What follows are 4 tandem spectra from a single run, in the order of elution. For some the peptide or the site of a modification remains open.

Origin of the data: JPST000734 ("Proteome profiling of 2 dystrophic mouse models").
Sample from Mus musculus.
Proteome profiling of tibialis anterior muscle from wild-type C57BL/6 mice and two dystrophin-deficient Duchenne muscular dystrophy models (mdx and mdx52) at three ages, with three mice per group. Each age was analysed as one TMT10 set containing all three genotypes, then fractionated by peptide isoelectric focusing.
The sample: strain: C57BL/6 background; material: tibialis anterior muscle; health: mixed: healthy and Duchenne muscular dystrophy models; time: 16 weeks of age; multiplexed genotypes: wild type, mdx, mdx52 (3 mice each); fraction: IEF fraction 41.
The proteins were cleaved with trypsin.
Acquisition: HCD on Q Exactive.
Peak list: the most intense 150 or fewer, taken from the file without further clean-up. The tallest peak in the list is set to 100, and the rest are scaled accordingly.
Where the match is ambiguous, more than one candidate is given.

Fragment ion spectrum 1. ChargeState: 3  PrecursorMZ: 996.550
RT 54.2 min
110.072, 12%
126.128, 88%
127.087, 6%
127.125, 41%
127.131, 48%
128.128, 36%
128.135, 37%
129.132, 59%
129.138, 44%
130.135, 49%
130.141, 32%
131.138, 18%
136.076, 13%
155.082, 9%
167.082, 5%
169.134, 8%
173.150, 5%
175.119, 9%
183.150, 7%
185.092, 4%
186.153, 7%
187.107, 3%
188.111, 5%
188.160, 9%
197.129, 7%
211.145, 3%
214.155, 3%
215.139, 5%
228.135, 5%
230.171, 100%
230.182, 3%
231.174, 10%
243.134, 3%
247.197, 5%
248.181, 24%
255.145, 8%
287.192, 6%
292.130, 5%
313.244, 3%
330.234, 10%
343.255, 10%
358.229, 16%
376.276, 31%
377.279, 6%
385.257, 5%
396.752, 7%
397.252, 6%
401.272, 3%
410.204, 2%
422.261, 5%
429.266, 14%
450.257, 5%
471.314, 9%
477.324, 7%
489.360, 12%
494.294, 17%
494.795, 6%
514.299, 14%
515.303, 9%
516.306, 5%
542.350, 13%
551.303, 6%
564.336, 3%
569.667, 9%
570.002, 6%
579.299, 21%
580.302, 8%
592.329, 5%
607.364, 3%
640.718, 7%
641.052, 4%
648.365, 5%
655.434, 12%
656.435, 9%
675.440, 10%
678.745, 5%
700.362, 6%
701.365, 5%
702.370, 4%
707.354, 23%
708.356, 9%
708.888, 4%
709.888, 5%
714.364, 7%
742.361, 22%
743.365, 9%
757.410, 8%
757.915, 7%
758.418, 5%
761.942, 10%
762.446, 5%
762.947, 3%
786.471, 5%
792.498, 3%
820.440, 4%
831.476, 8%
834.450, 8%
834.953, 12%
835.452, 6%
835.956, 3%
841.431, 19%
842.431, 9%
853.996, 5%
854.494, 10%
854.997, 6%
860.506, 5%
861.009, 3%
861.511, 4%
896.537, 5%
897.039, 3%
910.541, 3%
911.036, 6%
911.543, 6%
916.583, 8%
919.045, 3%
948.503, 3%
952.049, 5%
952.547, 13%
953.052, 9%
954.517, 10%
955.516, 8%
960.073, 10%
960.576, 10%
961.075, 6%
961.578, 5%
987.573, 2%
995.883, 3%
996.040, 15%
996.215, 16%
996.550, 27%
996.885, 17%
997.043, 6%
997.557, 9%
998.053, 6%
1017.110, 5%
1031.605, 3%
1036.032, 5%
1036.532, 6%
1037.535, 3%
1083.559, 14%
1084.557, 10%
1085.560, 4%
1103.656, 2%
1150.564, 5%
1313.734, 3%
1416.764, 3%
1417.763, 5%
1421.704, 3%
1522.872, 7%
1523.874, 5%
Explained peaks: [(126.128, "reporter ion"), (127.125, "reporter ion"), (127.131, "reporter ion"), (128.128, "reporter ion"), (128.135, "reporter ion"), (129.132, "reporter ion"), (129.138, "reporter ion"), (130.135, "reporter ion"), (130.141, "reporter ion"), (131.138, "reporter ion"), (136.076, "Y immonium"), (230.171, "cleaved tag"), (231.174, "cleaved tag isotope"), (330.234, "a1"), (358.229, "b1"), (376.276, "y1"), (377.279, "y1 isotope"), (401.272, "a2"), (429.266, "b2"), (489.360, "y2"), (564.336, "a3"), (592.329, "b3"), (675.440, "y3"), (707.354, "b4"), (708.356, "b4 isotope"), (786.471, "y4-NH3"), (820.440, "b5"), (916.583, "y5"), (948.503, "b6"), (995.883, "precursor+++"), (996.215, "precursor+++ isotope"), (996.550, "precursor+++ 2nd isotope"), (996.885, "precursor+++ 3rd isotope"), (1031.605, "y6"), (1083.559, "b15-NH3++"), (1150.564, "b8")]
Rank 1: (tmt)-QAYDLQSDNVYK(tmt)ADLQWLK(tmt) isolated at M+2 (0.80); (tmt)-QAYDLQSDN(deam)VYK(tmt)ADLQWLK(tmt) isolated at M+1 (0.20)
Neutral mass: 2986.628 Da (M+2 peak)

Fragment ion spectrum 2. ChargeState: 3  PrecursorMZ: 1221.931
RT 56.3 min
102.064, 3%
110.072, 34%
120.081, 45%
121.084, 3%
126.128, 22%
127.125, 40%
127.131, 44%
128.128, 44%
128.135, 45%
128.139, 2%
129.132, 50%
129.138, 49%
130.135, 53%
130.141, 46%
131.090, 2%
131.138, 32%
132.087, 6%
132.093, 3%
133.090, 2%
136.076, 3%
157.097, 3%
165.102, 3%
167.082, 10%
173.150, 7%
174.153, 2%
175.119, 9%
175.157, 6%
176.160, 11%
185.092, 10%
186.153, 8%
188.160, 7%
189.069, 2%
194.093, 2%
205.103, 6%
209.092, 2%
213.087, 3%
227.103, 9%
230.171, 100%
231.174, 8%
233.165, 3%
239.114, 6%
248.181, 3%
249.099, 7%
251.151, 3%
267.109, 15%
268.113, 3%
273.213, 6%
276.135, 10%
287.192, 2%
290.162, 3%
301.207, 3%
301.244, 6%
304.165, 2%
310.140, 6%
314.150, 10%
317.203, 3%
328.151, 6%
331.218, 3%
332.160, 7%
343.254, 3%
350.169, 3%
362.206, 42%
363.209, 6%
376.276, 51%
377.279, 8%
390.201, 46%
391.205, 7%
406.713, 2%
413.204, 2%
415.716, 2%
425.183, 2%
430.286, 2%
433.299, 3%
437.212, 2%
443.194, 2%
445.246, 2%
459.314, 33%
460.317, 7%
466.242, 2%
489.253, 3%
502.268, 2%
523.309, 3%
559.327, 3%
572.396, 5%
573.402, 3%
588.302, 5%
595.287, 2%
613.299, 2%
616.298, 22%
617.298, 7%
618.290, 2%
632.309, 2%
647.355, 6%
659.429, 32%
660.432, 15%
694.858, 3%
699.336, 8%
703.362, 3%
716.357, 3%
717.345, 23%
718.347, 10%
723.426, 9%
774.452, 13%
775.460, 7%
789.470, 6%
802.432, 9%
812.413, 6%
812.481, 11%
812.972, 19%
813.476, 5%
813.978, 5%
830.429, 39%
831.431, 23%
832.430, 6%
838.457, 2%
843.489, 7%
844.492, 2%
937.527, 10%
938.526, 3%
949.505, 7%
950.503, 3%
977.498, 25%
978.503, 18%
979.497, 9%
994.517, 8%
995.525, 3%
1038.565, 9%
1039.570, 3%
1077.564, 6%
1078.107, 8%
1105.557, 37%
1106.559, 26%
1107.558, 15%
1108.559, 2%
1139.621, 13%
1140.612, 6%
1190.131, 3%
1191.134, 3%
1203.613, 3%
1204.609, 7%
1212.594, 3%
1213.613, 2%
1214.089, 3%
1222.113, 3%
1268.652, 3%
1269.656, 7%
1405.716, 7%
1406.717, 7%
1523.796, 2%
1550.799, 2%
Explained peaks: [(110.072, "H immonium"), (120.081, "F immonium"), (121.084, "F immonium isotope"), (126.128, "reporter ion"), (127.125, "reporter ion"), (127.131, "reporter ion"), (128.128, "reporter ion"), (128.135, "reporter ion"), (128.139, "reporter ion"), (129.132, "reporter ion"), (129.138, "reporter ion"), (130.135, "reporter ion"), (130.141, "reporter ion"), (131.138, "reporter ion"), (136.076, "Y immonium"), (157.097, "internal PS-CO"), (167.082, "internal PS-H2O"), (185.092, "internal PS"), (189.069, "internal GM"), (209.092, "internal PE-H2O"), (227.103, "internal PE"), (230.171, "cleaved tag"), (231.174, "cleaved tag isotope"), (239.114, "internal HE-CO"), (249.099, "internal HE-H2O"), (251.151, "internal IH"), (267.109, "internal HE"), (268.113, "internal HE isotope"), (276.135, "internal FQ"), (310.140, "internal PET-H2O"), (314.150, "internal PSF-H2O"), (328.151, "internal PET"), (332.160, "internal PSF"), (362.206, "a1"), (363.209, "a1 isotope"), (376.276, "y1"), (377.279, "y1 isotope"), (390.201, "b1"), (391.205, "b1 isotope"), (437.212, "internal GIHE"), (445.246, "internal PSFI"), (459.314, "y2-CH4SO"), (460.317, "y2-CH4SO isotope"), (502.268, "internal PSFIG"), (523.309, "y2"), (572.396, "y3-CH4SO"), (573.402, "y3-CH4SO isotope"), (588.302, "a3"), (616.298, "b3"), (617.298, "b3 isotope"), (659.429, "y4-CH4SO"), (660.432, "y4-CH4SO isotope"), (699.336, "b4-H2O"), (717.345, "b4"), (718.347, "b4 isotope"), (723.426, "y4"), (774.452, "y5-CH4SO"), (775.460, "y5-CH4SO isotope"), (802.432, "a5"), (812.413, "b5-H2O"), (830.429, "b5"), (831.431, "b5 isotope"), (832.430, "b5 2nd isotope"), (838.457, "y5"), (937.527, "y6-CH4SO"), (938.526, "y6-CH4SO isotope"), (949.505, "a6"), (950.503, "a6 isotope"), (977.498, "b6"), (978.503, "b6 isotope"), (979.497, "b6 2nd isotope"), (1038.565, "y7-CH4SO"), (1039.570, "y7-CH4SO isotope"), (1077.564, "a7"), (1105.557, "b7"), (1106.559, "b7 isotope"), (1107.558, "b7 2nd isotope"), (1108.559, "b7 3rd isotope"), (1139.621, "y8-CH4SO"), (1203.613, "y8"), (1268.652, "y9-CH4SO"), (1405.716, "y10-CH4SO"), (1406.717, "y10-CH4SO isotope")]
Rank 1: (tmt)-C(cam)PETLFQPSFIGMESAGIHETTYN(deam)SIM(ox)K(tmt) (0.90)
Modified residues: a TMT 6/10/11-plex tag on the N-terminus, carbamidomethylation on C1, deamidation on N24, oxidation on M27 and a TMT 6/10/11-plex tag on K28; Intensity explained: 83%; Neutral mass: 3662.771 Da; Residues whose order the peaks leave open: P2-E3, P8-E20, T21-Y23, S25-I26

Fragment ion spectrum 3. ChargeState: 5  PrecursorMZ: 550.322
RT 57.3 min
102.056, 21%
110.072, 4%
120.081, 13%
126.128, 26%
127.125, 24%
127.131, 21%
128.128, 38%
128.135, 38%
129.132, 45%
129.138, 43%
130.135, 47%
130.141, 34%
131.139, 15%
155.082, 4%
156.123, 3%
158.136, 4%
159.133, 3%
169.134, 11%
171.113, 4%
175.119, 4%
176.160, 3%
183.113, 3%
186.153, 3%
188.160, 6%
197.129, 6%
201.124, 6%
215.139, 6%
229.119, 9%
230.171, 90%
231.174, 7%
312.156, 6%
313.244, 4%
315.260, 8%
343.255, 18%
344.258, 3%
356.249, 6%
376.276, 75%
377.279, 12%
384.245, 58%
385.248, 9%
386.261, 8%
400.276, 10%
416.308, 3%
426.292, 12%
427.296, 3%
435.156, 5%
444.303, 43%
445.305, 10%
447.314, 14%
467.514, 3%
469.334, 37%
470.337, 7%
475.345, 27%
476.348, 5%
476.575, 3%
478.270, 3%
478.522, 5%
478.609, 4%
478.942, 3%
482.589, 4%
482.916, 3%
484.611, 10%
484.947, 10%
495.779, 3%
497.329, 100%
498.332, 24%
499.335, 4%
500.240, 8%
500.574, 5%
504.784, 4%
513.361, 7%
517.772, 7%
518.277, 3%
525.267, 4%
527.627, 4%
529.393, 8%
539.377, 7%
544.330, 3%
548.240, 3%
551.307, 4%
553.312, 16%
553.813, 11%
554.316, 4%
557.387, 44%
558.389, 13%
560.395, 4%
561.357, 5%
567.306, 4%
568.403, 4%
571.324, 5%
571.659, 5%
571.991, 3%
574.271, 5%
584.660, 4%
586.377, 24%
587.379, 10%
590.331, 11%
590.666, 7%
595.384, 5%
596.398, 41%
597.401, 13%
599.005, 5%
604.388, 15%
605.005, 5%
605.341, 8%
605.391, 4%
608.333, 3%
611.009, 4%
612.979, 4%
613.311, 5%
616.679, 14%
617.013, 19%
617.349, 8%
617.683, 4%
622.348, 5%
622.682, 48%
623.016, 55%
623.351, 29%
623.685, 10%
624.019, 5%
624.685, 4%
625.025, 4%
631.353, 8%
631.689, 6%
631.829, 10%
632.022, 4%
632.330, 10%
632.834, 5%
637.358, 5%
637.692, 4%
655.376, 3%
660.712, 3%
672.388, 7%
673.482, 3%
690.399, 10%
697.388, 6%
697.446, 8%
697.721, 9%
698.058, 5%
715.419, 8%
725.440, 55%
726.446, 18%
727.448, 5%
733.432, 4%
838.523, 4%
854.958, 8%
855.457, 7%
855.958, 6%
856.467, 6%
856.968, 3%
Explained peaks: [(102.056, "E immonium"), (126.128, "reporter ion"), (127.125, "reporter ion"), (127.131, "reporter ion"), (128.128, "reporter ion"), (128.135, "reporter ion"), (129.132, "reporter ion"), (129.138, "reporter ion"), (130.135, "reporter ion"), (130.141, "reporter ion"), (131.139, "reporter ion"), (230.171, "cleaved tag"), (231.174, "cleaved tag isotope"), (356.249, "a2"), (376.276, "y1"), (377.279, "y1 isotope"), (384.245, "b2"), (385.248, "b2 isotope"), (469.334, "a3"), (470.337, "a3 isotope"), (475.345, "y2"), (476.348, "y2 isotope"), (497.329, "b3"), (498.332, "b3 isotope"), (499.335, "b3 2nd isotope"), (568.403, "a4"), (571.324, "y10+++"), (571.659, "y10+++ isotope"), (571.991, "y10+++ 2nd isotope"), (586.377, "y3-H2O"), (587.379, "y3-H2O isotope"), (595.384, "y6++"), (596.398, "b4"), (597.401, "b4 isotope"), (604.388, "y3"), (605.005, "y11+++"), (605.341, "y11+++ isotope"), (605.391, "y3 isotope"), (637.358, "y12+++"), (637.692, "y12+++ isotope"), (697.446, "a5"), (715.419, "y4-H2O"), (725.440, "b5"), (726.446, "b5 isotope"), (727.448, "b5 2nd isotope"), (733.432, "y4"), (838.523, "b6")]
Rank 1: (tmt)-PGIVELPTLEELK(tmt)VEEVK(tmt) plus a calcium ion in place of two protons (+37.947 Da), site not determined (0.90)
Neutral mass: 2746.574 Da

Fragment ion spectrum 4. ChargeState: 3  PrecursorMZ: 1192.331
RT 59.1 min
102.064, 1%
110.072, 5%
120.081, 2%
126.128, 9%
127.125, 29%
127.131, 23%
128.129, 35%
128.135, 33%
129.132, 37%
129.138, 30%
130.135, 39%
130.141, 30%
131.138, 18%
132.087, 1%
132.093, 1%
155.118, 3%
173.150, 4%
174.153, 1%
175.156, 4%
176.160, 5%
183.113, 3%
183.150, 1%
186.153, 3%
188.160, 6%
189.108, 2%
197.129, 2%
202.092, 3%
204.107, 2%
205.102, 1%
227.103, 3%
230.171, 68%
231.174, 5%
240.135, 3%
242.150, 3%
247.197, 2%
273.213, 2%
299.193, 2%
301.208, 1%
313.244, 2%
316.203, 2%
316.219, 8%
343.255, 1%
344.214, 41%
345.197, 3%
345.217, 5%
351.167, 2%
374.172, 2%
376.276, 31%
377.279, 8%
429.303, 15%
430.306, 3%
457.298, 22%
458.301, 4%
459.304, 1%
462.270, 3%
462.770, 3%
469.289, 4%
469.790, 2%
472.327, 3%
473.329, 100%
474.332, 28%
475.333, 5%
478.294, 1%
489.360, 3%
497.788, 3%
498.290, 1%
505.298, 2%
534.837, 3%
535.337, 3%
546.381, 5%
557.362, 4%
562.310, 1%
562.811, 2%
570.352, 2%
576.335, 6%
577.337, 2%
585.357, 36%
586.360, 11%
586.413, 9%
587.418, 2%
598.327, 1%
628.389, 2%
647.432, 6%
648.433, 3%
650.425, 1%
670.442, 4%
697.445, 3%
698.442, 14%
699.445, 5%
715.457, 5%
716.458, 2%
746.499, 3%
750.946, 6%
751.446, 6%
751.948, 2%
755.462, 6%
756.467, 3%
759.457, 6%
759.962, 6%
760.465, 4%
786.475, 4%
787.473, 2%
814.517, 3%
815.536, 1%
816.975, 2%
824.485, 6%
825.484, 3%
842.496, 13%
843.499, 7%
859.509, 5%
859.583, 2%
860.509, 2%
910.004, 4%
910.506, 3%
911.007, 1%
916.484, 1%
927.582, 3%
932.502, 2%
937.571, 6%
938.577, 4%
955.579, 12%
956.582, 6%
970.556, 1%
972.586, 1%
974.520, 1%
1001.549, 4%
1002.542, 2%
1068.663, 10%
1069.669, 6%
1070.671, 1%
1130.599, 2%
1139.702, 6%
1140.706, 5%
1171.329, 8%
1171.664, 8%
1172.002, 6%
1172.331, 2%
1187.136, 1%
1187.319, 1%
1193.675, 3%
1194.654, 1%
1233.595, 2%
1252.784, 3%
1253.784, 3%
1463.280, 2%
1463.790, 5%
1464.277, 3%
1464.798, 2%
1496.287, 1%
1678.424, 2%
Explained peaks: [(126.128, "reporter ion"), (127.125, "reporter ion"), (127.131, "reporter ion"), (128.129, "reporter ion"), (128.135, "reporter ion"), (129.132, "reporter ion"), (129.138, "reporter ion"), (130.135, "reporter ion"), (130.141, "reporter ion"), (131.138, "reporter ion"), (230.171, "cleaved tag"), (231.174, "cleaved tag isotope"), (242.150, "internal IQ"), (316.219, "a1"), (344.214, "b1"), (345.217, "b1 isotope"), (376.276, "y1"), (377.279, "y1 isotope"), (429.303, "a2"), (430.306, "a2 isotope"), (457.298, "b2"), (458.301, "b2 isotope"), (459.304, "b2 2nd isotope"), (473.329, "y2"), (474.332, "y2 isotope"), (475.333, "y2 2nd isotope"), (557.362, "a3"), (576.335, "internal W(diox)K(tmt)"), (577.337, "internal W(diox)K(tmt) isotope"), (585.357, "b3"), (586.360, "b3 isotope"), (586.413, "y3"), (587.418, "y3 isotope"), (650.425, "y7++"), (670.442, "a4"), (697.445, "y4-H2O"), (698.442, "b4"), (699.445, "b4 isotope"), (715.457, "y4"), (716.458, "y4 isotope"), (750.946, "y8-NH3++"), (751.446, "y8-NH3++ isotope"), (751.948, "y8-NH3++ 2nd isotope"), (755.462, "b5"), (756.467, "b5 isotope"), (759.457, "y8++"), (759.962, "y8++ isotope"), (760.465, "y8++ 2nd isotope"), (814.517, "y5"), (816.975, "y9++"), (824.485, "b6-H2O"), (825.484, "b6-H2O isotope"), (842.496, "b6"), (843.499, "b6 isotope"), (910.004, "y11++"), (910.506, "y11++ isotope"), (911.007, "y11++ 2nd isotope"), (927.582, "a7"), (937.571, "b7-H2O"), (938.577, "b7-H2O isotope"), (955.579, "b7"), (956.582, "b7 isotope"), (974.520, "y12++"), (1068.663, "b8"), (1069.669, "b8 isotope"), (1070.671, "b8 2nd isotope"), (1139.702, "b9"), (1140.706, "b9 isotope"), (1252.784, "b10"), (1253.784, "b10 isotope")]
Rank 1: (tmt)-NIQLGSLIALM(ox)VEEGEDW(diox)K(tmt)QVEIPK(tmt) (0.90)
Modified residues: a TMT 6/10/11-plex tag on the N-terminus, oxidation on M11, dioxidation on W18, a TMT 6/10/11-plex tag on K19 and a TMT 6/10/11-plex tag on K25; Intensity explained: 81%; Neutral mass: 3573.971 Da; Residues whose order the peaks leave open: M11-E13, G15-E16, K19-Q20